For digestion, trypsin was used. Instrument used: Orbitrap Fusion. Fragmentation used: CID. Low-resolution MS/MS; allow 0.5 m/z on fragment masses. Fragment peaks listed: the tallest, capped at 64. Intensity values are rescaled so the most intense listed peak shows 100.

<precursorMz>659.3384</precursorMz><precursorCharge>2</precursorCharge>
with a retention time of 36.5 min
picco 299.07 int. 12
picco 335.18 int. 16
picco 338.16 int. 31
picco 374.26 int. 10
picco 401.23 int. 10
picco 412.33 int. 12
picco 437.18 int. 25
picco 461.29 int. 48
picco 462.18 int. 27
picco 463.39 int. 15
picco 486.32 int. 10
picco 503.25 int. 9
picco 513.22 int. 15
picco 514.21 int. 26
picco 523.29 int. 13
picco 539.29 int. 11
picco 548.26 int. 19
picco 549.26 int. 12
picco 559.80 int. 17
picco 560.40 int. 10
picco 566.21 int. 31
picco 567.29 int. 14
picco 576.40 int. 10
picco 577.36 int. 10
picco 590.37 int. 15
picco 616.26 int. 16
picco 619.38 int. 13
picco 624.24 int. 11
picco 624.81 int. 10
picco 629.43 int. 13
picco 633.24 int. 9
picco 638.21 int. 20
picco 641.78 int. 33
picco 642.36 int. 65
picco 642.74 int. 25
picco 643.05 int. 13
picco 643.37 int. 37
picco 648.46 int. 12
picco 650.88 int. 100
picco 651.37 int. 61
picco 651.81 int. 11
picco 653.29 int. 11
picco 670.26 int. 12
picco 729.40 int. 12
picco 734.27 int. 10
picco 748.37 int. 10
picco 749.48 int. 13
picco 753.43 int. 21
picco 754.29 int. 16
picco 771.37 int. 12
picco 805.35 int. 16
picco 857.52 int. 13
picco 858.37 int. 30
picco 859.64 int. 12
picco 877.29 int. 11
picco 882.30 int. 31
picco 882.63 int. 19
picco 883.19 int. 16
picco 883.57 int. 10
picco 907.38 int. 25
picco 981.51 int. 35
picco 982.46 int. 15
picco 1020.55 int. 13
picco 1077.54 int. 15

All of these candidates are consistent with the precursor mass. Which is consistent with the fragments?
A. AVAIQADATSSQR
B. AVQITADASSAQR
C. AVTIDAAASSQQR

Chosen: B (AVQITADASSAQR). Matching b and y ions: 1 for A, 11 for B and 4 for C.

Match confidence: 99%
Interpreted peaks:
299.07 b3
374.26 y3
412.33 b4
461.29 y4
513.22 b5
548.26 y5
619.38 y6
734.27 y7
753.43 b8-NH3
805.35 y8
857.52 b9